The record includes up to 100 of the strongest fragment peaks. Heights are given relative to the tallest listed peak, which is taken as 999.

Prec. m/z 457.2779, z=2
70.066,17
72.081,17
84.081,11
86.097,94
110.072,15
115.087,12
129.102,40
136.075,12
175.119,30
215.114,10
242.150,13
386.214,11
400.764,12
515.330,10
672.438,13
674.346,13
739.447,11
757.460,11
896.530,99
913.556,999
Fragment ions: 175.12 is y1; 515.33 is y5; 757.46 is y7; 739.45 is b7; 215.11 is y2-NH3; 129.10 is a1; 72.08 is immonium V; 84.08 is immonium K-NH3; 86.10 is immonium L/I
First choice: (fo)-KLEVALGR (30%)
Measured neutral mass: 912.541 Da

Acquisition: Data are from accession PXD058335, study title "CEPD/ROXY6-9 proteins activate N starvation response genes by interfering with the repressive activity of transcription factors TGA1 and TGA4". This one is from Arabidopsis thaliana. Conditions of this sample: strain: Col-0; material: root; treatment: biotin 150 µM, 1 h; extract: streptavidin pull-down of biotinylated proteins. The protease here was trypsin. Instrument = Q Exactive HF. These are deconvoluted peaks, so an ion of higher charge, the precursor included, can appear at its 1+ m/z.